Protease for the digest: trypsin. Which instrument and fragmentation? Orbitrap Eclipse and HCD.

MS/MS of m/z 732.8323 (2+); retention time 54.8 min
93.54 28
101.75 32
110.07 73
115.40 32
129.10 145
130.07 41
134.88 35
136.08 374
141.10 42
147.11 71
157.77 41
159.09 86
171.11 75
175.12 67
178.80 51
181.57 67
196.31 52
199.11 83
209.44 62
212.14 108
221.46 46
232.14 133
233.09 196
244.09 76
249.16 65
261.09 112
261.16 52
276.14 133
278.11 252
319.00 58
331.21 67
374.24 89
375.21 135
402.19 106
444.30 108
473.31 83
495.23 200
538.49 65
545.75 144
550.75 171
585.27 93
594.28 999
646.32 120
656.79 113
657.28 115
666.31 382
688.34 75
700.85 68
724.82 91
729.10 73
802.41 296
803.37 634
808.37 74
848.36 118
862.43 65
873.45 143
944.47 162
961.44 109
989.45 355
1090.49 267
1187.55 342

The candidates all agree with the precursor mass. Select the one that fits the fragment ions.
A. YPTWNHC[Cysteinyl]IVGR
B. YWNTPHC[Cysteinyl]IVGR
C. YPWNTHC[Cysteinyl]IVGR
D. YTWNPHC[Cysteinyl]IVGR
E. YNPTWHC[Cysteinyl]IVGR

E, peptide YNPTWHC[Cysteinyl]IVGR. Matched b and y ion counts: 7 for A, 7 for B, 7 for C, 7 for D and 14 for E.

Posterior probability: 90%
Fragment matches: {"immonium H": 110.07, "immonium Y": 136.08, "immonium W": 159.09, "internal-PT-CO": 171.11, "y1": 175.12, "internal-PT": 199.11, "y2": 232.14, "b2-NH3": 261.09, "b2": 278.11, "y3": 331.21, "y6²⁺": 402.19, "y4": 444.30, "y7²⁺": 495.23, "y8²⁺": 545.75, "y9-H2O²⁺": 585.27, "y9²⁺": 594.28, "y5": 666.31, "y6": 803.37, "y7": 989.45, "y8": 1090.49, "y9": 1187.55}